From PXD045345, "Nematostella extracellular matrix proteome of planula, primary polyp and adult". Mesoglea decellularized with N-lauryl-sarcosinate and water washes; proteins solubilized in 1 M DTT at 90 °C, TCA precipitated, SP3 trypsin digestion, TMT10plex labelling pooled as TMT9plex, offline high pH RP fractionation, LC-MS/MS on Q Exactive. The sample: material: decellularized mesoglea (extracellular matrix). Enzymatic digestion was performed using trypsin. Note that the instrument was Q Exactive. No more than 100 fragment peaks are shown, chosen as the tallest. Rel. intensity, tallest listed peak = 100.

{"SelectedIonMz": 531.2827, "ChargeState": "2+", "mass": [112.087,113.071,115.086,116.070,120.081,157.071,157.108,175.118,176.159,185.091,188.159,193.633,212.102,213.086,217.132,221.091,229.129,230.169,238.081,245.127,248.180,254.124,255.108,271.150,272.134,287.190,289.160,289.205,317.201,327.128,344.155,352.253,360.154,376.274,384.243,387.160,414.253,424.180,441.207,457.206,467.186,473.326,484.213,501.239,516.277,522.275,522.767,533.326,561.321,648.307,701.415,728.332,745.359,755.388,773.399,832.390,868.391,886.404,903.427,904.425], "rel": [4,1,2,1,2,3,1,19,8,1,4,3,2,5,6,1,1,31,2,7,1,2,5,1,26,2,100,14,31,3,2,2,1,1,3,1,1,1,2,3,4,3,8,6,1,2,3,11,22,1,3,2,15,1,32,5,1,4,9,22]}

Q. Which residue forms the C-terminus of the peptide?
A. The residue is arginine (R).

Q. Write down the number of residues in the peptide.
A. Residue count: 7.

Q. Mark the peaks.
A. y1 +R 175.118 | y2 +N 289.160 | y4 +PD 501.239 | y5 +F 648.307 | y6 +P 745.359 | b1 +(tmt)-S 317.201 | b2 +P 414.253 | b3 +F 561.321 | b5 +PD 773.399 | y1-H2O 157.108 | y2-H2O 271.150 | y2-NH3 272.134 | y3-NH3 387.160 | y4-NH3 484.213 | y6-NH3 728.332 | b5-H2O 755.388 | a1 289.205 | a3 533.326 | prec-H2O++ 522.275 | prec-NH3++ 522.767 | internal PD-CO 185.091 | internal PD 213.086 | internal PF-CO 217.132 | internal PF 245.127 | internal PDN 327.128 | internal FPD 360.154 | internal PFPD 457.206 | imm R-NH3 112.087 | imm F 120.081 | intact tag 230.169

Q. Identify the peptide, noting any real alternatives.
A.
1. (tmt)-SPFPDNR	probable

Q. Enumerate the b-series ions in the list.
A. b1, b2, b3 and b5.

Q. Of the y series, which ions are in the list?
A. y1, y2, y4, y5 and y6.

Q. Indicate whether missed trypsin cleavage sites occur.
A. Zero missed sites.

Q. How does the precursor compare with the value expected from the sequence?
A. The calculated m/z comes out at 531.2825, for an error of +0.4 ppm.